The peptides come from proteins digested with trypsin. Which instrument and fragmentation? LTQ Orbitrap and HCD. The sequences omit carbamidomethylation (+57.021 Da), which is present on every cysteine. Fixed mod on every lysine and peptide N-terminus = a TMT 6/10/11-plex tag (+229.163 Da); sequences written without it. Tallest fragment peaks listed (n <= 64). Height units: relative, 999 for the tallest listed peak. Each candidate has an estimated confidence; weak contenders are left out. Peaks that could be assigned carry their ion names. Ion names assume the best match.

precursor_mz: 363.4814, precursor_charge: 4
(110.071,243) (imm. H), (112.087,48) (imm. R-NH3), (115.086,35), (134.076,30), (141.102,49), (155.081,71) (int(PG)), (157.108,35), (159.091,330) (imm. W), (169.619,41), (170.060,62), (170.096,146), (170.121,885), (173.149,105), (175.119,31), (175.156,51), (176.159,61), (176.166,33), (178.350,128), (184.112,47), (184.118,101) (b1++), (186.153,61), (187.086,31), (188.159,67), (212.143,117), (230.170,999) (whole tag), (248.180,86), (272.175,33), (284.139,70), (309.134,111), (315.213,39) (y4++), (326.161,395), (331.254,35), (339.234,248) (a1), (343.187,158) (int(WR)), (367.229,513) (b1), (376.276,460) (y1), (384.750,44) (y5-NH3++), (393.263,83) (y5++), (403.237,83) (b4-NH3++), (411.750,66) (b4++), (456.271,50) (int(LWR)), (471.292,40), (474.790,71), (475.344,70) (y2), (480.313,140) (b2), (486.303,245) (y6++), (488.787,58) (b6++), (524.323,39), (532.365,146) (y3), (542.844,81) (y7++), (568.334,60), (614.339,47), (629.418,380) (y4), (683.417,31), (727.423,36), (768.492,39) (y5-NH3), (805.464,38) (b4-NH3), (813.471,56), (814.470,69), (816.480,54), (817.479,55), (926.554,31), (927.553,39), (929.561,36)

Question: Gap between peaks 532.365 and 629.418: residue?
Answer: Between the peaks lies a gap of 97.053, matching proline (P), for which the residue mass is 97.053.

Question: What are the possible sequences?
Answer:
  HLWRPGVK 99%

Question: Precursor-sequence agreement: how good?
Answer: The theoretical value, m/z 363.4816, yields a relative error of -0.6 ppm.

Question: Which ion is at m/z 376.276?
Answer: The signal at m/z 376.276 corresponds to y1, namely the last residue (K), charge 1+.